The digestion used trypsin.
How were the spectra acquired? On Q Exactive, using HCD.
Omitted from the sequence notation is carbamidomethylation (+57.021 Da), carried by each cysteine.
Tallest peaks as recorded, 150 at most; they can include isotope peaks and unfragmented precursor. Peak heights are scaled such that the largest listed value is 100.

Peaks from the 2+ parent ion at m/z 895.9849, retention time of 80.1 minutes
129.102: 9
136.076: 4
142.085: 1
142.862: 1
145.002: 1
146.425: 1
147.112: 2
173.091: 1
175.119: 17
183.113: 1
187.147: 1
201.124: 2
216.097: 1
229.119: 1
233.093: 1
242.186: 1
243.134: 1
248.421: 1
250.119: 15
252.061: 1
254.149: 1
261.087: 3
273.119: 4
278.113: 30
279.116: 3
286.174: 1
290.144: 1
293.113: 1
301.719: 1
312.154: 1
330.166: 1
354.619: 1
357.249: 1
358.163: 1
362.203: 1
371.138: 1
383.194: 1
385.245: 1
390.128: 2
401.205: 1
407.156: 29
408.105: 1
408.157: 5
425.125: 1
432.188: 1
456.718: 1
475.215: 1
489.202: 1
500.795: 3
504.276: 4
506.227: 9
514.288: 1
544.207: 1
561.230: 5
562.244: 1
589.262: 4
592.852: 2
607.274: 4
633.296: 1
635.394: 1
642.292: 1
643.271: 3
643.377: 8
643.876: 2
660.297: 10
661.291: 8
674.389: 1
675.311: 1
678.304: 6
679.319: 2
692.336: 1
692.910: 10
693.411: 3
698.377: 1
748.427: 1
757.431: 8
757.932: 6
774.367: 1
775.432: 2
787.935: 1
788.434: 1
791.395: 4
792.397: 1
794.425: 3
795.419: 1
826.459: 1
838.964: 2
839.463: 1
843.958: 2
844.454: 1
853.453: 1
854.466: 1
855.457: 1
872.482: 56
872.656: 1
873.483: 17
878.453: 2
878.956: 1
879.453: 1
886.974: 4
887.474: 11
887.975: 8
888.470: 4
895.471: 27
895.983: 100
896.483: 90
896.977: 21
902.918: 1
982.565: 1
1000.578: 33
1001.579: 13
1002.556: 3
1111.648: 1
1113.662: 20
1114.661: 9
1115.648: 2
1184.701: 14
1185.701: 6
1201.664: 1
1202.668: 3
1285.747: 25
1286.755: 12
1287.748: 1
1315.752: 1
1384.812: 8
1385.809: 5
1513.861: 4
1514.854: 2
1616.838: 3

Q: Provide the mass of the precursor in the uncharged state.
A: 1789.955 Da [(m/z − 1.00728) × 2].

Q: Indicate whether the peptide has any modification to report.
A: No modifications to list.

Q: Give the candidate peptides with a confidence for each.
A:
- NYEVTAIKPTGITLDR - 99%

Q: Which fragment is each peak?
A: 175.119 -> y_1; 290.144 -> y_2; 504.276 -> y_4; 674.389 -> y_6; 775.432 -> y_7; 872.482 -> y_8; 1000.578 -> y_9; 500.795 -> y_9^2; 1113.662 -> y_10; 1184.701 -> y_11; 592.852 -> y_11^2; 1285.747 -> y_12; 643.377 -> y_12^2; 1384.812 -> y_13; 692.910 -> y_13^2; 1513.861 -> y_14; 757.431 -> y_14^2; 838.964 -> y_15^2; 278.113 -> b_2; 407.156 -> b_3; 506.227 -> b_4; 607.274 -> b_5; 678.304 -> b_6; 791.395 -> b_7; 1616.838 -> b_15; 273.119 -> y_2-NH3; 854.466 -> y_8-H2O; 855.457 -> y_8-NH3; 982.565 -> y_9-H2O; 748.427 -> y_14-H2O^2; 261.087 -> b_2-NH3; 390.128 -> b_3-NH3; 489.202 -> b_4-NH3; 589.262 -> b_5-H2O; 660.297 -> b_6-H2O; 661.291 -> b_6-NH3; 774.367 -> b_7-NH3; 250.119 -> a_2; 886.974 -> parent-H2O^2; 887.474 -> parent-NH3^2; 895.983 -> parent^2; 173.091 -> internal TA; 183.113 -> internal VT-H2O; 201.124 -> internal VT; 229.119 -> internal EV; 242.186 -> internal IK; 286.174 -> internal TAI; 293.113 -> internal YE; 312.154 -> internal EVT-H2O; 330.166 -> internal EVT; 385.245 -> internal VTAI; 401.205 -> internal EVTA; 136.076 -> immonium Y; 279.116 -> b_2 iso1; 408.157 -> b_3 iso1; 643.876 -> y_12^2 iso1; 693.411 -> y_13^2 iso1; 757.932 -> y_14^2 iso1; 792.397 -> b_7 iso1; 839.463 -> y_15^2 iso1; 873.483 -> y_8 iso1; 887.975 -> parent-NH3^2 iso1; 888.470 -> parent-NH3^2 iso2; 896.483 -> parent^2 iso1; 896.977 -> parent^2 iso2; 1001.579 -> y_9 iso1; 1114.661 -> y_10 iso1; 1185.701 -> y_11 iso1; 1286.755 -> y_12 iso1; 1287.748 -> y_12 iso2; 1385.809 -> y_13 iso1; 1514.854 -> y_14 iso1
Apparently also in the isolation window: SQGMALSLGDKINLSQK (2+), giving 147.112 -> y_1; 216.097 -> b_2; 362.203 -> y_3; 675.311 -> b_7; 1002.556 -> y_9; 1115.648 -> y_10; 1202.668 -> y_11; 1315.752 -> y_12